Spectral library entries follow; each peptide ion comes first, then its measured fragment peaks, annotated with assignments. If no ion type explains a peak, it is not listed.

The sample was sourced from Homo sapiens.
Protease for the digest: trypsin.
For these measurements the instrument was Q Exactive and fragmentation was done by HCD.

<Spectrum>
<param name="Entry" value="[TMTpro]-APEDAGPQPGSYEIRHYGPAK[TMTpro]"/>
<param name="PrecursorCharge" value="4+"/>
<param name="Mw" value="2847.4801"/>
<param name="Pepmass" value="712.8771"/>
<x>101.071 110.071 136.076 155.081 159.076 187.071 198.123 226.118 227.102 242.113 283.140 305.214 324.118 342.129 348.256 354.177 376.251 413.166 451.319 470.187 522.355 534.219 602.345 619.409 676.429 717.372 760.418 788.409 827.419 839.492 845.431 889.977 976.551 1070.538</x>
<RelativeIntensity>0.20 0.03 0.07 0.30 0.02 0.02 0.13 1.00 0.02 0.06 0.23 0.07 0.03 0.10 0.05 0.04 0.78 0.02 0.13 0.03 0.04 0.04 0.13 0.08 0.16 0.48 0.03 0.43 0.10 0.03 0.99 0.12 0.02 0.17</RelativeIntensity>
<assignment>"imm(Q)" "imm(H)" "imm(Y)" "int GP" "int DA-CO" "int DA" "int PQ-CO" "int PQ" "int PE" "int PGS" "int GPQ" "tag ion" "int PED-H2O" "int PED" "a1" "int AGPQ" "b1" "int PEDA" "y1" "int PEDAG" "y2" "int PGSYE" "b3" "y3" "y4" "b4" "y10-H2O(2+)" "b5" "b6-H2O" "y5" "b6" "y13(2+)" "y6" "b8"</assignment>
</Spectrum>
Conf.: confident, 99%